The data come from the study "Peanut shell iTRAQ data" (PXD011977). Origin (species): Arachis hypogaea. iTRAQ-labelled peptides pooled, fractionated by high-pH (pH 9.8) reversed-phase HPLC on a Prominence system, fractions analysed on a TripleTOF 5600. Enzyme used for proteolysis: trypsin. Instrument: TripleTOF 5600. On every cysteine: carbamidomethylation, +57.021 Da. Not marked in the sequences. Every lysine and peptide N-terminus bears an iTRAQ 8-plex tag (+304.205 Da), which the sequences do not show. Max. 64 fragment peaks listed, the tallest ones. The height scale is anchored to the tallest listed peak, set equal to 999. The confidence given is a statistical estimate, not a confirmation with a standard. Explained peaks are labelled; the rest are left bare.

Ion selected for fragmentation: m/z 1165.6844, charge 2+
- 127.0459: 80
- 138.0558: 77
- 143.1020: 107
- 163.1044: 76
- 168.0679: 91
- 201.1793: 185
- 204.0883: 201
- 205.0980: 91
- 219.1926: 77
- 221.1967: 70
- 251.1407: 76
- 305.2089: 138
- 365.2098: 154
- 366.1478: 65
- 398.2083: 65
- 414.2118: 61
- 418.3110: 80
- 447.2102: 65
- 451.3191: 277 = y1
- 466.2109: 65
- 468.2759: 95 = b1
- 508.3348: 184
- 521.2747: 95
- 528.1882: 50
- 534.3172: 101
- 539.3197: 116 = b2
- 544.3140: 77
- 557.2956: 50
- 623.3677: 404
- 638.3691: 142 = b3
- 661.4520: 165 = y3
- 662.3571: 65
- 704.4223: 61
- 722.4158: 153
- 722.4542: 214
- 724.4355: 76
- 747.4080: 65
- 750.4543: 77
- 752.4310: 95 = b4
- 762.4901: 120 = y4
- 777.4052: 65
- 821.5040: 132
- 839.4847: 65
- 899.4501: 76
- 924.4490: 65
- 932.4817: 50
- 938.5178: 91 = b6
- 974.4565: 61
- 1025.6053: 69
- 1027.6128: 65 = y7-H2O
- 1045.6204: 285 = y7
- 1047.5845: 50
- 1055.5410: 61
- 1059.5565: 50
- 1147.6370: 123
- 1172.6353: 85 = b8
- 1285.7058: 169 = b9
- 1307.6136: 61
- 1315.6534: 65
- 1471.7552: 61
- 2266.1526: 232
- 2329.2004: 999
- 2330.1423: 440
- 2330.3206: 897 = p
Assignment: YAVNSVSFIPADTPLK
Est. probability: 0.99
Chemical formula: C94[13C]14H172N24[15N]2O30
Theoretical neutral mass: 2329.3143 Da
Error: +17.1 ppm
Intensity explained: 30%
Cleavages seen: 10 of 15
Neutral mass: 2329.354 Da
Order not shown by the fragments: S5-V6, S7-F8, P10-D12, P14-L15